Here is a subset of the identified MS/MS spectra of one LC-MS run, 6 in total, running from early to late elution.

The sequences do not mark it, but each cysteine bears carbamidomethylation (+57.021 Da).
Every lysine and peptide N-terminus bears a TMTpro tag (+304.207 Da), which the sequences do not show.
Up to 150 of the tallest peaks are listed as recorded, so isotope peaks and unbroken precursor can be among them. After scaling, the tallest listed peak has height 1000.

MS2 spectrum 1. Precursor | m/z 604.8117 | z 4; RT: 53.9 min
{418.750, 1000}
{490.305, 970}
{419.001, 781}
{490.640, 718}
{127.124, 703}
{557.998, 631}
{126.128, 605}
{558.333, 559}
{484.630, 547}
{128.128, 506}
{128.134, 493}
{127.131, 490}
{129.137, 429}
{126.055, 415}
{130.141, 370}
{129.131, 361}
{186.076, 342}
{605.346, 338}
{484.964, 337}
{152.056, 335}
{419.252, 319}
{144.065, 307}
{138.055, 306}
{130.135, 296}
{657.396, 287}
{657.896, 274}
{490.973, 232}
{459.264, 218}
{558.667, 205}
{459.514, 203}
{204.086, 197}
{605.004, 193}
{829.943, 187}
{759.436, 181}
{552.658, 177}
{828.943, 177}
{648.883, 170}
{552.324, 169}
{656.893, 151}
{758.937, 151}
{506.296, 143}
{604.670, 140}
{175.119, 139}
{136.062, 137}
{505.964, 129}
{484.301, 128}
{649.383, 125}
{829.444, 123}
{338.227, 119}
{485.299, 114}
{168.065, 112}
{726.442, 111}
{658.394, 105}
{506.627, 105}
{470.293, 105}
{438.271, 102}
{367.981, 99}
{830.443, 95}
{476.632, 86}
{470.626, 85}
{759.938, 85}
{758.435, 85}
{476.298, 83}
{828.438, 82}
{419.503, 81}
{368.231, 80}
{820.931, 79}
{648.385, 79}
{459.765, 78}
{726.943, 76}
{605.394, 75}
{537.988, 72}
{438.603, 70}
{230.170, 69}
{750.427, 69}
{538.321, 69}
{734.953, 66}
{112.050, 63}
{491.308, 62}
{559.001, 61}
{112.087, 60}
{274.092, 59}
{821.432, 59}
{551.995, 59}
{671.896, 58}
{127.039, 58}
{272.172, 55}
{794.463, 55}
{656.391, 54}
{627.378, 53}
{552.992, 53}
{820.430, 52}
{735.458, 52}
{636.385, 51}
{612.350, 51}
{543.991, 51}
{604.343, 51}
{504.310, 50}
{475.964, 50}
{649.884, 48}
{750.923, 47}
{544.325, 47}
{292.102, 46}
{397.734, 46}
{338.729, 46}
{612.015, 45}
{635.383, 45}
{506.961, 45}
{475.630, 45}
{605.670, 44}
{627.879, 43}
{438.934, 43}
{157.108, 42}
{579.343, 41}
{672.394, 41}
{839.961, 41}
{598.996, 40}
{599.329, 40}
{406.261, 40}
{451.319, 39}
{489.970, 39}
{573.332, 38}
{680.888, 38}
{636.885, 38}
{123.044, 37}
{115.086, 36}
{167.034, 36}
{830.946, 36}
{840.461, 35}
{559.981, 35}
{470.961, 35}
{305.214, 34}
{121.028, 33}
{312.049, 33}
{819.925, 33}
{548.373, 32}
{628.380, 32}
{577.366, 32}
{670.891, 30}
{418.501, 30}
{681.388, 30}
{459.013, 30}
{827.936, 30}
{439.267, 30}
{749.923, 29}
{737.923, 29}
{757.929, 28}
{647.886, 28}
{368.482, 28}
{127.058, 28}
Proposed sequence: TLRPTPARPR plus O-linked sugar of composition HexNAc1Hex1NeuAc2 (+947.323 Da), site not determined
Reliability: good
Fragment assignments:
- 418.750: Y1^4
- 490.305: Y0^3
- 419.001: Y1^4+i
- 490.640: Y0^3+i
- 127.124: reporter ion
- 557.998: Y1^3
- 126.128: reporter ion
- 558.333: Y1^3+i
- 128.128: reporter ion
- 128.134: reporter ion
- 127.131: reporter ion
- 129.137: reporter ion
- 130.141: reporter ion
- 129.131: reporter ion
- 186.076: ox HexNAc-H2O
- 419.252: Y1^4+2i
- 144.065: ox HexNAc fragment
- 138.055: ox HexNAc fragment
- 130.135: reporter ion
- 490.973: Y0^3+2i
- 558.667: Y1^3+2i
- 204.086: ox HexNAc
- 175.119: y1
- 338.227: b3^2
- 168.065: ox HexNAc-2H2O
- 367.981: Y0^4
- 419.503: Y1^4+3i
- 368.231: Y0^4+i
- 734.953: Y0^2
- 491.308: Y0^3+3i
- 559.001: Y1^3+3i
- 112.087: Imm-R-NH3
- 274.092: ox NeuAc-H2O
- 272.172: y2
- 794.463: y7
- 735.458: Y0^2+i
- 292.102: ox NeuAc
- 397.734: y7^2
- 338.729: b3^2+i
- 157.108: y1-H2O
- 406.261: b1
- 305.214: cleaved tag
- 368.482: Y0^4+2i

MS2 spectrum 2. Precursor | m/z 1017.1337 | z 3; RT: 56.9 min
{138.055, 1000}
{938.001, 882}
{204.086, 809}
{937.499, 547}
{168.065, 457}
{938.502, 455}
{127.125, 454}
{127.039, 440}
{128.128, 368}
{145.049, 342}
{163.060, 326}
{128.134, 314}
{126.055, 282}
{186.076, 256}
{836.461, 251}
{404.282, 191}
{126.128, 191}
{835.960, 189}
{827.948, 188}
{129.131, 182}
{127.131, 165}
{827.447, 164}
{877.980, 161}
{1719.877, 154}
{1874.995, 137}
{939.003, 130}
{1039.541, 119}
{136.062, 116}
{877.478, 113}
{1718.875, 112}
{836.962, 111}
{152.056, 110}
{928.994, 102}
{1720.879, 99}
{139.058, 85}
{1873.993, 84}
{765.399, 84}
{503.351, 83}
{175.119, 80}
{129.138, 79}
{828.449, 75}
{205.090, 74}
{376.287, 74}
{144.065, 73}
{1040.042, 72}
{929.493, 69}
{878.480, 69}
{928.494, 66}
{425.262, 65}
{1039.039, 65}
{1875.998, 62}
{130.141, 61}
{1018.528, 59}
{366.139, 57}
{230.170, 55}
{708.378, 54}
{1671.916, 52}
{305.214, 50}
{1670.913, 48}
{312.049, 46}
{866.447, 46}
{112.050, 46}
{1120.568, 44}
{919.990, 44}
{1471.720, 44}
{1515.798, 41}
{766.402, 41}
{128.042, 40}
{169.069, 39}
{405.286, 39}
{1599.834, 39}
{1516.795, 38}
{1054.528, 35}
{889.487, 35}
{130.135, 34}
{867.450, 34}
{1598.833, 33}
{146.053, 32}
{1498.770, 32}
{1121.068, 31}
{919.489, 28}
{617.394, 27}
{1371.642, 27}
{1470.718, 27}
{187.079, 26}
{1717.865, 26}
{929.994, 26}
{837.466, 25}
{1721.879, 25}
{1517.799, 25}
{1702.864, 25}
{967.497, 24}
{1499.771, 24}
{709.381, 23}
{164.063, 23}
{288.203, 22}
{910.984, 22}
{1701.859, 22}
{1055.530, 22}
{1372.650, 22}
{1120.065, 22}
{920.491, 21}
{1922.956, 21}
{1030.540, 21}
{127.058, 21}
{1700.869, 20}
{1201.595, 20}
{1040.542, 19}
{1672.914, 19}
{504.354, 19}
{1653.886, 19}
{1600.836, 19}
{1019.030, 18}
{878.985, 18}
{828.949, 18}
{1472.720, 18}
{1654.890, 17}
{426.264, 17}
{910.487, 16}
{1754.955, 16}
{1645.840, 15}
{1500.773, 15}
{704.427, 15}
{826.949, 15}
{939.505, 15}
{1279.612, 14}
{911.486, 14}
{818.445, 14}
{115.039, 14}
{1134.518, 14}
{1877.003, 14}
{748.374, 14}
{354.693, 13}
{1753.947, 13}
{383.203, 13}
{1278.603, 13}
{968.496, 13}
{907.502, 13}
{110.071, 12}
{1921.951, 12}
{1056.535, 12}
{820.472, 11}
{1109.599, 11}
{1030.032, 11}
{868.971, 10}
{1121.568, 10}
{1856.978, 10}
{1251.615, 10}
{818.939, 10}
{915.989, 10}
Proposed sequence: VVN[Glycan:HexNAc2Hex6]STTGPGEHLR
Reliability: good
Fragment assignments:
- 138.055: ox HexNAc fragment
- 938.001: Y1^2+i
- 204.086: ox HexNAc
- 937.499: Y1^2
- 168.065: ox HexNAc-2H2O
- 938.502: Y1^2+2i
- 127.125: reporter ion
- 128.128: reporter ion
- 128.134: reporter ion
- 186.076: ox HexNAc-H2O
- 836.461: Y0^2+i
- 404.282: b1
- 126.128: reporter ion
- 835.960: Y0^2
- 129.131: reporter ion
- 127.131: reporter ion
- 1874.995: Y1+i
- 939.003: Y1^2+3i
- 1039.541: Y2^2+i
- 836.962: Y0^2+2i
- 139.058: ox HexNAc fragment+i
- 1873.993: Y1
- 765.399: y7
- 503.351: b2
- 175.119: y1
- 129.138: reporter ion
- 205.090: ox HexNAc+i
- 376.287: a1
- 144.065: ox HexNAc fragment
- 1040.042: Y2^2+2i
- 425.262: y3
- 1039.039: Y2^2
- 1875.998: Y1+2i
- 130.141: reporter ion
- 366.139: ox HexHexNAc
- 708.378: y6
- 1671.916: Y0+i
- 305.214: cleaved tag
- 1670.913: Y0
- 866.447: y8
- 1120.568: Y3^2+i
- 766.402: y7+i
- 169.069: ox HexNAc-2H2O+i
- 405.286: b1+i
- 1054.528: y10
- 889.487: b6-NH3
- 130.135: reporter ion
- 867.450: y8+i
- 1121.068: Y3^2+2i
- 617.394: b3
- 187.079: ox HexNAc-H2O+i
- 837.466: Y0^2+3i
- 967.497: y9
- 709.381: y6+i
- 288.203: y2
- 1055.530: y10+i
- 1120.065: Y3^2
- 1040.542: Y2^2+3i
- 1672.914: Y0+2i
- 504.354: b2+i
- 426.264: y3+i
- 704.427: b4
- 1877.003: Y1+3i
- 748.374: y7-NH3
- 354.693: y6^2
- 383.203: y7^2
- 968.496: y9+i
- 110.071: Imm-H
- 1056.535: y10+2i
- 1121.568: Y3^2+3i

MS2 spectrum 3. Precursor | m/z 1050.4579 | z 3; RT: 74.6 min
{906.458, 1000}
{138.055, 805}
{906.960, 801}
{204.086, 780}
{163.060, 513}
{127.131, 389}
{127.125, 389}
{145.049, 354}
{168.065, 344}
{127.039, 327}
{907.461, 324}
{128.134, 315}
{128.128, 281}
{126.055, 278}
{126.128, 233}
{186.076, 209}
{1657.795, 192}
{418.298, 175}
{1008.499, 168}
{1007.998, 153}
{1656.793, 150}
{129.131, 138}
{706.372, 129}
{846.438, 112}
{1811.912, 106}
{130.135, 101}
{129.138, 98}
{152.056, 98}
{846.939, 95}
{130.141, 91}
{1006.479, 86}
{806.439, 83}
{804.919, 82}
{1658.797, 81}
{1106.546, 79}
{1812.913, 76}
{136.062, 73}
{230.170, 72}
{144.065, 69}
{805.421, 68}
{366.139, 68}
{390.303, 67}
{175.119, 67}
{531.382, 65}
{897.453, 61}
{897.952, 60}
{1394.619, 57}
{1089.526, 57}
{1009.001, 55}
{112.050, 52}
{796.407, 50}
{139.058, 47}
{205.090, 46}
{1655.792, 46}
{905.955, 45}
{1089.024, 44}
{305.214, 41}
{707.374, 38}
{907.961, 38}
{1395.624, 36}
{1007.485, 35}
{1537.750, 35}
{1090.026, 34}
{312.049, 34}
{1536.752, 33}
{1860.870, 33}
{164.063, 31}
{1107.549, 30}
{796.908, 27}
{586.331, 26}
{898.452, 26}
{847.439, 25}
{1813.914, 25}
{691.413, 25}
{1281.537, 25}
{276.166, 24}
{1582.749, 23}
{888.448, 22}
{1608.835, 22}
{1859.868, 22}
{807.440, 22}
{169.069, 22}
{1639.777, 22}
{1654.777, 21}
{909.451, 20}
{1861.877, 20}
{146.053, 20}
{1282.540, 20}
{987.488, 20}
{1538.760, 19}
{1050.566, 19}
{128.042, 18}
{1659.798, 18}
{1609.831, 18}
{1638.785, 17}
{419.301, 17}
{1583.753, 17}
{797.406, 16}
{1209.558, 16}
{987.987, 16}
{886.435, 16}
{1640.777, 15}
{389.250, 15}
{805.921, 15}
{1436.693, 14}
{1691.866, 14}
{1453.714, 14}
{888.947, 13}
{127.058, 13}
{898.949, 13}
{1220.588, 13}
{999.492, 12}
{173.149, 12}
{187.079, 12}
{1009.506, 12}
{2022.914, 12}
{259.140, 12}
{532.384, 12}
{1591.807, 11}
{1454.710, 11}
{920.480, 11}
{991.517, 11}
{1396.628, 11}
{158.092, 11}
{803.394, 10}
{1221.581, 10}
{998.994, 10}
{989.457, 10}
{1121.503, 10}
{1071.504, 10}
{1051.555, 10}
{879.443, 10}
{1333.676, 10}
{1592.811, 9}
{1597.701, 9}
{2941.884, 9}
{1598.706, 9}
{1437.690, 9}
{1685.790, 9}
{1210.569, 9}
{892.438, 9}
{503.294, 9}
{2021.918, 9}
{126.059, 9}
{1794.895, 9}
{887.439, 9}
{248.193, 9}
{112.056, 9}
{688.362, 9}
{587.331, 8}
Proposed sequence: ILCDNADN[Glycan:HexNAc2Hex7]ITR
Reliability: good
Fragment assignments:
- 906.458: Y1^2
- 138.055: ox HexNAc fragment
- 906.960: Y1^2+i
- 204.086: ox HexNAc
- 127.131: reporter ion
- 127.125: reporter ion
- 168.065: ox HexNAc-2H2O
- 907.461: Y1^2+2i
- 128.134: reporter ion
- 128.128: reporter ion
- 126.128: reporter ion
- 186.076: ox HexNAc-H2O
- 418.298: b1
- 1008.499: Y2^2+i
- 1007.998: Y2^2
- 129.131: reporter ion
- 1811.912: Y1
- 130.135: reporter ion
- 129.138: reporter ion
- 130.141: reporter ion
- 806.439: b4
- 804.919: Y0^2
- 1106.546: b7
- 1812.913: Y1+i
- 144.065: ox HexNAc fragment
- 805.421: Y0^2+i
- 366.139: ox HexHexNAc
- 390.303: a1
- 175.119: y1
- 531.382: b2
- 1089.526: Y3^2+i
- 1009.001: Y2^2+2i
- 139.058: ox HexNAc fragment+i
- 205.090: ox HexNAc+i
- 1089.024: Y3^2
- 305.214: cleaved tag
- 907.961: Y1^2+3i
- 1090.026: Y3^2+2i
- 1107.549: b7+i
- 1813.914: Y1+2i
- 691.413: b3
- 276.166: y2
- 1608.835: Y0
- 807.440: b4+i
- 169.069: ox HexNAc-2H2O+i
- 1609.831: Y0+i
- 419.301: b1+i
- 389.250: y3
- 805.921: Y0^2+2i
- 1220.588: b8
- 187.079: ox HexNAc-H2O+i
- 1009.506: Y2^2+3i
- 259.140: y2-NH3
- 532.384: b2+i
- 920.480: b5
- 991.517: b6
- 158.092: y1-NH3
- 803.394: y7
- 1221.581: b8+i

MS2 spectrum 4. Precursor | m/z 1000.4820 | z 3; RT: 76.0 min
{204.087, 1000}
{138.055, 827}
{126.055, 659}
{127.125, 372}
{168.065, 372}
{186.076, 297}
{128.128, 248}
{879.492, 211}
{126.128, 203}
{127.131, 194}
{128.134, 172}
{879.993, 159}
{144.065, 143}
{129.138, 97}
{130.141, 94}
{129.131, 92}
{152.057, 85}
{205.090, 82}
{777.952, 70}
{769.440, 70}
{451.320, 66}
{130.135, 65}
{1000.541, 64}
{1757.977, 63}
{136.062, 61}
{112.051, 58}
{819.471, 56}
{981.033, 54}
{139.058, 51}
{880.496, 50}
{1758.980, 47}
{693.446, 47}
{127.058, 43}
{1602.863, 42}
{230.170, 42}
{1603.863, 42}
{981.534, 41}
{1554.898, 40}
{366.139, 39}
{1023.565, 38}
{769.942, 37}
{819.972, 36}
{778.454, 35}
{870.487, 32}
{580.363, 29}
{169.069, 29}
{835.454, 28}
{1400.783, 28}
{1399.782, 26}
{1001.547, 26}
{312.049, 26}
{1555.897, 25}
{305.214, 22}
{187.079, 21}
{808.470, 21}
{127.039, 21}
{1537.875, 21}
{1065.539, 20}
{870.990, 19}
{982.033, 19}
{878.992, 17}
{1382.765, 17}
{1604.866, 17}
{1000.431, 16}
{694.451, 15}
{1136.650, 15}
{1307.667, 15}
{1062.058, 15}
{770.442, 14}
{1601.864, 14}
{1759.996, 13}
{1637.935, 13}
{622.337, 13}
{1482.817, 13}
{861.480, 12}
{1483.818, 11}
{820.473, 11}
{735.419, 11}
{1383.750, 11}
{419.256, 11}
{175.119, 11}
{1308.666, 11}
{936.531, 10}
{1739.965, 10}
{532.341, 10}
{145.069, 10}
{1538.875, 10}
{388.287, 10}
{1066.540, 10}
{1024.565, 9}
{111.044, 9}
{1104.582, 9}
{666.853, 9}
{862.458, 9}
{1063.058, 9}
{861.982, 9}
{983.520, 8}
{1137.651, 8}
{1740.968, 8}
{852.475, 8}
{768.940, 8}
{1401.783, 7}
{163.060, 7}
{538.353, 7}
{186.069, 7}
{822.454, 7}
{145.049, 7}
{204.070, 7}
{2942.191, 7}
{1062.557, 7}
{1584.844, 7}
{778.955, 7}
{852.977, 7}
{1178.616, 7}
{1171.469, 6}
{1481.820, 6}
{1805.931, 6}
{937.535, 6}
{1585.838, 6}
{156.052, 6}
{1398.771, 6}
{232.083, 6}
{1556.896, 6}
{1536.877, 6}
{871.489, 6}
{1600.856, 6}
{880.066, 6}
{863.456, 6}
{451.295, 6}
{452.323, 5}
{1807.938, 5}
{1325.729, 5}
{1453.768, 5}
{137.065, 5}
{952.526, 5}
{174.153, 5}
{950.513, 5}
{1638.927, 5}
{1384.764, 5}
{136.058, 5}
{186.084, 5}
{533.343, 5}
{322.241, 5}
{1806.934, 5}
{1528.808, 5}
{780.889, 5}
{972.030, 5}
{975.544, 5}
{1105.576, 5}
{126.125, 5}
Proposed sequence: NISQDLEK, glycosylated (about 1445 Da of glycan, composition uncertain)
Reliability: good
Fragment assignments:
- 204.087: ox HexNAc
- 138.055: ox HexNAc fragment
- 127.125: reporter ion
- 168.065: ox HexNAc-2H2O
- 186.076: ox HexNAc-H2O
- 128.128: reporter ion
- 879.492: Y1^2
- 126.128: reporter ion
- 127.131: reporter ion
- 128.134: reporter ion
- 879.993: Y1^2+i
- 144.065: ox HexNAc fragment
- 129.138: reporter ion
- 130.141: reporter ion
- 129.131: reporter ion
- 205.090: ox HexNAc+i
- 777.952: Y0^2
- 451.320: y1
- 130.135: reporter ion
- 1757.977: Y1
- 981.033: Y2^2
- 139.058: ox HexNAc fragment+i
- 880.496: Y1^2+2i
- 1758.980: Y1+i
- 693.446: y3
- 981.534: Y2^2+i
- 1554.898: Y0
- 366.139: ox HexHexNAc
- 1023.565: y6
- 778.454: Y0^2+i
- 580.363: y2
- 169.069: ox HexNAc-2H2O+i
- 1555.897: Y0+i
- 305.214: cleaved tag
- 187.079: ox HexNAc-H2O+i
- 808.470: y4
- 982.033: Y2^2+2i
- 694.451: y3+i
- 1136.650: y7
- 1062.058: Y3^2
- 1759.996: Y1+2i
- 419.256: b1
- 936.531: y5
- 532.341: b2
- 145.069: ox HexNAc fragment+i
- 1024.565: y6+i
- 1063.058: Y3^2+2i
- 1137.651: y7+i
- 1062.557: Y3^2+i
- 778.955: Y0^2+2i
- 937.535: y5+i
- 1556.896: Y0+2i
- 452.323: y1+i
- 533.343: b2+i
- 126.125: reporter ion

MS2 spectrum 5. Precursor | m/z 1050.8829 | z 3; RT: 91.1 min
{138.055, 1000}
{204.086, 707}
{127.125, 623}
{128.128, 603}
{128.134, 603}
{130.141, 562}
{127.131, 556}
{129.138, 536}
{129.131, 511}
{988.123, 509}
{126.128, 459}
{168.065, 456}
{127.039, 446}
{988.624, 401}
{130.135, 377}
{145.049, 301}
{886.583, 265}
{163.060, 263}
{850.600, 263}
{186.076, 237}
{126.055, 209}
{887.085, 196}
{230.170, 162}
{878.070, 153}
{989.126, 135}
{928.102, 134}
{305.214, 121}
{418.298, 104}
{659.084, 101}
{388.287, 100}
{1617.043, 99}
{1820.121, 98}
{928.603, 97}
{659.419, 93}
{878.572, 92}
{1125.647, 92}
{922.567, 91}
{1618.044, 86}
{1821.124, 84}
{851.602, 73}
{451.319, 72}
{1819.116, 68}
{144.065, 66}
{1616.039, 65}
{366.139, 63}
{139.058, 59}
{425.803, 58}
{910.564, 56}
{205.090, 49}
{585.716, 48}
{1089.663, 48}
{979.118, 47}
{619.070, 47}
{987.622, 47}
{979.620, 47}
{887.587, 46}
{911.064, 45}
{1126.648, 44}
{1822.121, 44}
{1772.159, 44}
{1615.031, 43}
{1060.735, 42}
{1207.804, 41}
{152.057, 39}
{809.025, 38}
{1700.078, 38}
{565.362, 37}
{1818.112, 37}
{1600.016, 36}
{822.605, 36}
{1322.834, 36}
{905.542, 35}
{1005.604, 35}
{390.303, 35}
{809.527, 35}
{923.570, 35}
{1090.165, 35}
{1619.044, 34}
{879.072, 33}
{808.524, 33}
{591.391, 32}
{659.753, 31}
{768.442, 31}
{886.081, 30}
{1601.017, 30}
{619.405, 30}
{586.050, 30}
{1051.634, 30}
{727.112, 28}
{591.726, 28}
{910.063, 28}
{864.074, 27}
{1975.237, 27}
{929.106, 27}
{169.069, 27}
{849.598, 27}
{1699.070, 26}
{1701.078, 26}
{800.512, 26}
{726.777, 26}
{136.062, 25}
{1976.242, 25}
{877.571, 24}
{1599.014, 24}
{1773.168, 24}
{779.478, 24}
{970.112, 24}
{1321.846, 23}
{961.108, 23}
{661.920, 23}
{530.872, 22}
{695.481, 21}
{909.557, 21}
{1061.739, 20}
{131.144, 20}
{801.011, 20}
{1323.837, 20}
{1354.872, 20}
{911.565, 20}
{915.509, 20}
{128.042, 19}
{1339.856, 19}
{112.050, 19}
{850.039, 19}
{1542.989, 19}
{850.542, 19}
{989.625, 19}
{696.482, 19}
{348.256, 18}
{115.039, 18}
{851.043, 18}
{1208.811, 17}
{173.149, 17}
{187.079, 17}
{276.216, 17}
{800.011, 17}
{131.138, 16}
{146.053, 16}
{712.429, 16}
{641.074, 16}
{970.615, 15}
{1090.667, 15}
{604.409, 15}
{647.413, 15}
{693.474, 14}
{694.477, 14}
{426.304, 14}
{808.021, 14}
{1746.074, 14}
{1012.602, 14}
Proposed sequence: LKPLFN[Glycan:HexNAc2Hex6]K
Reliability: good
Fragment assignments:
- 138.055: ox HexNAc fragment
- 204.086: ox HexNAc
- 127.125: reporter ion
- 128.128: reporter ion
- 128.134: reporter ion
- 130.141: reporter ion
- 127.131: reporter ion
- 129.138: reporter ion
- 129.131: reporter ion
- 988.123: Y1^2
- 126.128: reporter ion
- 168.065: ox HexNAc-2H2O
- 988.624: Y1^2+i
- 130.135: reporter ion
- 886.583: Y0^2
- 850.600: b2
- 186.076: ox HexNAc-H2O
- 887.085: Y0^2+i
- 989.126: Y1^2+2i
- 305.214: cleaved tag
- 418.298: b1
- 659.084: Y1^3
- 659.419: Y1^3+i
- 922.567: y5
- 851.602: b2+i
- 451.319: y1
- 144.065: ox HexNAc fragment
- 366.139: ox HexHexNAc
- 139.058: ox HexNAc fragment+i
- 425.803: b2^2
- 205.090: ox HexNAc+i
- 1089.663: Y2^2
- 887.587: Y0^2+2i
- 1772.159: Y0
- 1060.735: b4
- 1207.804: b5
- 565.362: y2
- 822.605: a2
- 905.542: y5-NH3
- 390.303: a1
- 923.570: y5+i
- 1090.165: Y2^2+i
- 591.391: Y0^3
- 659.753: Y1^3+2i
- 727.112: Y2^3+i
- 591.726: Y0^3+i
- 1975.237: Y1
- 169.069: ox HexNAc-2H2O+i
- 726.777: Y2^3
- 1976.242: Y1+i
- 1773.168: Y0+i
- 1321.846: b6
- 530.872: b4^2
- 1061.739: b4+i
- 131.144: reporter ion
- 1354.872: y6
- 989.625: Y1^2+3i
- 1208.811: b5+i
- 187.079: ox HexNAc-H2O+i
- 131.138: reporter ion
- 712.429: y3
- 1090.667: Y2^2+2i
- 604.409: b5^2
- 426.304: b2^2+i

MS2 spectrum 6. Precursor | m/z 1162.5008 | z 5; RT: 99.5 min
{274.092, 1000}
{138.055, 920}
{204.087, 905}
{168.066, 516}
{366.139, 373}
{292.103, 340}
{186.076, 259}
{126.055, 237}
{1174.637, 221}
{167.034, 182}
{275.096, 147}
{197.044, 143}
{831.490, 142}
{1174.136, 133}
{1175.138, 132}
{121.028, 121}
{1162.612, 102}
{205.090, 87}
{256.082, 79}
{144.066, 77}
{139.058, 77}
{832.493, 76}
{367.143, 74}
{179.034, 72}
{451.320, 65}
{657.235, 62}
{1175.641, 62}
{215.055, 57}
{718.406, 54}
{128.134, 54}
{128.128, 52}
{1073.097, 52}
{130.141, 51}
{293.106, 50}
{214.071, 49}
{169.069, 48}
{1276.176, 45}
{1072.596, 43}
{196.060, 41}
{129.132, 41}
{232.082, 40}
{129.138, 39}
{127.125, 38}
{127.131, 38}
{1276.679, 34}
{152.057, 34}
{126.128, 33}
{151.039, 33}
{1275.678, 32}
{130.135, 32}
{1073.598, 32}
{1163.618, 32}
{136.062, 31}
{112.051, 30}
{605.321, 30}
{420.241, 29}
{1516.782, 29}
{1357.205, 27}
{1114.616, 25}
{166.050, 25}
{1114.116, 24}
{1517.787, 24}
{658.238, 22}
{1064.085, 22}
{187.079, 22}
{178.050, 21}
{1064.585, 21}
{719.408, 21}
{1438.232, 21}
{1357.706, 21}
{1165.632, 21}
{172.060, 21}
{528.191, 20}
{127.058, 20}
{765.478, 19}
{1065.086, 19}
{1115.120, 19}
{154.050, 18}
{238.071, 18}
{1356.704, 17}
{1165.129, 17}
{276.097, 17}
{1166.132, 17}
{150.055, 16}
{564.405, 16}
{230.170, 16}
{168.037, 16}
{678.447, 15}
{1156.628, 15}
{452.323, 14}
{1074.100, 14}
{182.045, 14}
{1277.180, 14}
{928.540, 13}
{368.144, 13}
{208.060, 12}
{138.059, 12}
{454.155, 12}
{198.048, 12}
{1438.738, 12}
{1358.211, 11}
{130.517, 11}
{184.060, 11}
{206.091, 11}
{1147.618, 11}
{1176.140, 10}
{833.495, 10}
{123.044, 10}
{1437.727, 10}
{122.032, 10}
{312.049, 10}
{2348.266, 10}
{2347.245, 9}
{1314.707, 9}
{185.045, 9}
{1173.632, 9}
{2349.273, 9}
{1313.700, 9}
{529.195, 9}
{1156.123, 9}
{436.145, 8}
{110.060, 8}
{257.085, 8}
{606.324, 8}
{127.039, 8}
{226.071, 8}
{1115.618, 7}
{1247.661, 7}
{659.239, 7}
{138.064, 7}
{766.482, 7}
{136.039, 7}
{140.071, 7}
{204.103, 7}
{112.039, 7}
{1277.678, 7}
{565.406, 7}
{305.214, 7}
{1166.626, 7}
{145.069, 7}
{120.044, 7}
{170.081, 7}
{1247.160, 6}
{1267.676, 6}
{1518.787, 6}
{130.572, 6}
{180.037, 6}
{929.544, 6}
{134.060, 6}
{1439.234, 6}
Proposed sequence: DGQLLPSSNYSNIK, glycosylated (about 3664 Da of glycan, composition uncertain)
Reliability: good
Fragment assignments:
- 274.092: ox NeuAc-H2O
- 138.055: ox HexNAc fragment
- 204.087: ox HexNAc
- 168.066: ox HexNAc-2H2O
- 366.139: ox HexHexNAc
- 292.103: ox NeuAc
- 186.076: ox HexNAc-H2O
- 1174.637: Y1^2+i
- 275.096: ox NeuAc-H2O+i
- 831.490: b5
- 1174.136: Y1^2
- 1175.138: Y1^2+2i
- 205.090: ox HexNAc+i
- 144.066: ox HexNAc fragment
- 139.058: ox HexNAc fragment+i
- 832.493: b5+i
- 367.143: ox HexHexNAc+i
- 451.320: y1
- 657.235: ox HexHexNAcNeuAc
- 1175.641: Y1^2+3i
- 718.406: b4
- 128.134: reporter ion
- 128.128: reporter ion
- 1073.097: Y0^2+i
- 130.141: reporter ion
- 293.106: ox NeuAc+i
- 169.069: ox HexNAc-2H2O+i
- 1276.176: Y2^2+i
- 1072.596: Y0^2
- 129.132: reporter ion
- 129.138: reporter ion
- 127.125: reporter ion
- 127.131: reporter ion
- 1276.679: Y2^2+2i
- 126.128: reporter ion
- 1275.678: Y2^2
- 130.135: reporter ion
- 1073.598: Y0^2+2i
- 605.321: b3
- 420.241: b1
- 1357.205: Y3^2+i
- 658.238: ox HexHexNAcNeuAc+i
- 187.079: ox HexNAc-H2O+i
- 719.408: b4+i
- 1438.232: Y4^2+i
- 1357.706: Y3^2+2i
- 528.191: ox Hex2HexNAc
- 765.478: y4
- 1356.704: Y3^2
- 276.097: ox NeuAc-H2O+2i
- 564.405: y2
- 678.447: y3
- 452.323: y1+i
- 1074.100: Y0^2+3i
- 1277.180: Y2^2+3i
- 928.540: b6
- 368.144: ox HexHexNAc+2i
- 1438.738: Y4^2+2i
- 1358.211: Y3^2+3i
- 833.495: b5+2i
- 1437.727: Y4^2
- 529.195: ox Hex2HexNAc+i
- 606.324: b3+i
- 659.239: ox HexHexNAcNeuAc+2i
- 766.482: y4+i
- 565.406: y2+i
- 305.214: cleaved tag
- 145.069: ox HexNAc fragment+i
- 929.544: b6+i
- 1439.234: Y4^2+3i

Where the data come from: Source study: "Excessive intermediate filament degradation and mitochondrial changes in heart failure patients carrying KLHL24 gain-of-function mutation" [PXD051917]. The biological material was derived from Homo sapiens. The peptides come from proteins digested with trypsin. The spectra come from Orbitrap Exploris 480, and fragmentation was by HCD.